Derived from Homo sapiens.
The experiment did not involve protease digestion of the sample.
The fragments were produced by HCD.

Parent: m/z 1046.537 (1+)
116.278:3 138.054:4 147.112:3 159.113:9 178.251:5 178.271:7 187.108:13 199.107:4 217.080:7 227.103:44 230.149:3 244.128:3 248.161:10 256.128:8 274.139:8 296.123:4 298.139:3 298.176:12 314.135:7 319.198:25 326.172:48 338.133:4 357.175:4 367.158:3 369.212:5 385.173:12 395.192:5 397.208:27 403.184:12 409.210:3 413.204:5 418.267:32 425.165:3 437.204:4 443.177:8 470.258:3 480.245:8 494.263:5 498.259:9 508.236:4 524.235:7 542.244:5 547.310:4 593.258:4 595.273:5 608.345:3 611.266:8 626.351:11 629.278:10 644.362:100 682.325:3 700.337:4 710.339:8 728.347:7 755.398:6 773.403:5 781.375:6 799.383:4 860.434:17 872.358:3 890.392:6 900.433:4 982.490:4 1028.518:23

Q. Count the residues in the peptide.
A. The peptide is 10 residues long.

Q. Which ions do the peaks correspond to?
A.
- y1, 147.112
- y2, 248.161
- y3, 319.198
- y4, 418.267
- y5, 547.310
- y6, 644.362
- y7, 773.403
- y8, 860.434
- b2, 187.108
- b3, 274.139
- b4, 403.184
- b6, 629.278
- b7, 728.347
- b8, 799.383
- b9, 900.433
- y2-H2O, 230.149
- y6-H2O, 626.351
- y7-H2O, 755.398
- b6-H2O, 611.266
- b7-H2O, 710.339
- b8-H2O, 781.375
- a2, 159.113
- prec-H2O, 1028.518
- internal EP-CO, 199.107
- internal SE, 217.080
- internal EP, 227.103
- internal SEP-H2O, 296.123
- internal SEP, 314.135
- internal PEV, 326.172
- internal PEVA, 397.208
- internal VSEP, 413.204
- internal SEPE, 443.177
- internal PEVAT, 498.259

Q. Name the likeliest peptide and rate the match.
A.
#1 SVSEPEVATK [confident]

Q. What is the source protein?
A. DNA ligase 1 (LIG1, P18858), residues 199 to 208.